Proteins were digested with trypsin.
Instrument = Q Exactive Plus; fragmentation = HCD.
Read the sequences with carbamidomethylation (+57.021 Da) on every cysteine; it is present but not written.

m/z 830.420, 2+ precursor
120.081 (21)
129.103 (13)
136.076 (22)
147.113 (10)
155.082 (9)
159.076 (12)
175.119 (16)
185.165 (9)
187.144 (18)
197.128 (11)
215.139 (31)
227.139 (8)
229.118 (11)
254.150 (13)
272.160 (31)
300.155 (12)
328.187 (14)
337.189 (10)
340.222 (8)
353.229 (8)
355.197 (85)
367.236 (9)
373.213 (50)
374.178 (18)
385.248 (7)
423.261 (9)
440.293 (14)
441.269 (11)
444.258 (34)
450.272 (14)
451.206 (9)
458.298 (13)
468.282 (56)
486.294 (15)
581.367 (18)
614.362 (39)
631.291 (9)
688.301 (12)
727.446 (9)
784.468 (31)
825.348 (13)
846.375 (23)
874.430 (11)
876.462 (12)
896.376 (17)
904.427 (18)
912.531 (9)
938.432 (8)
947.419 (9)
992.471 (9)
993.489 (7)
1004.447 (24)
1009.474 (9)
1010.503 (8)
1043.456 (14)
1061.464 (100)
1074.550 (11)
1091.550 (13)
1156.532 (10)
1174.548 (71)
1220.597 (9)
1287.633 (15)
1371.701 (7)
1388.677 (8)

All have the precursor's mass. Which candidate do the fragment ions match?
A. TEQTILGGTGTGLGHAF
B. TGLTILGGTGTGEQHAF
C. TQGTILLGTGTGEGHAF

Result: B, TGLTILGGTGTGEQHAF. The number of matched b and y ions is 1 for A, 14 for B and 4 for C.

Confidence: 99%
Fragment matches:
y3	374.178
y5	631.291
y6	688.301
y8	846.375
y9	947.419
y10	1004.447
y11	1061.464
y12	1174.548
y13	1287.633
y14	1388.677
b2	159.076
b3	272.160
b4	373.213
b5	486.294
y11-H2O	1043.456
y12-H2O	1156.532
b3-H2O	254.150
b4-H2O	355.197
b5-H2O	468.282
b6-H2O	581.367
a5	458.298
internal-LT-CO	187.144
internal-LT-H2O	197.128
internal-LT	215.139
internal-GLTI	385.248
imm(F)	120.081